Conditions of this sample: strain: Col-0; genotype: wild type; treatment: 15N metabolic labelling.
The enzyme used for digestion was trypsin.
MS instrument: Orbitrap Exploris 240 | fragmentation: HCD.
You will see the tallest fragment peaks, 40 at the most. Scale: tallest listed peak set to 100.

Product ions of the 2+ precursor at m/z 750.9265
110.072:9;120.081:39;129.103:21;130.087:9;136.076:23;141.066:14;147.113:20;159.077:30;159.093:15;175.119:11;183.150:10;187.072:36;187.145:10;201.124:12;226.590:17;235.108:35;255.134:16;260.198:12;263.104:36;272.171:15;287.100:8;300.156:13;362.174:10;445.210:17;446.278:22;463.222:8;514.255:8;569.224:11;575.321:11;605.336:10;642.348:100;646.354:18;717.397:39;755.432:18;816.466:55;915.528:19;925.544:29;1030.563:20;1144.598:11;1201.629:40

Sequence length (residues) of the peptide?
14 residues.

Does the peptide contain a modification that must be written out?
None.

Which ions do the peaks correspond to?
147.113	y1
642.348	y6
755.432	y7
925.544	y9
263.104	b2
362.174	b3
463.222	b4
129.103	y1-H2O
130.087	y1-NH3
445.210	b4-H2O
235.108	a2
120.081	imm. F

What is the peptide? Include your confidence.
1. DFVTLGLLPPTAEK	0.99
Another precursor seems to contribute: DALGNDVVAAEWLK (2+), giving b2 187.072, y2 260.198, b3 300.156, y3 446.278, y4 575.321, y5 646.354, y6 717.397, y7 816.466, y8 915.528, y9 1030.563, y10 1144.598, y11 1201.629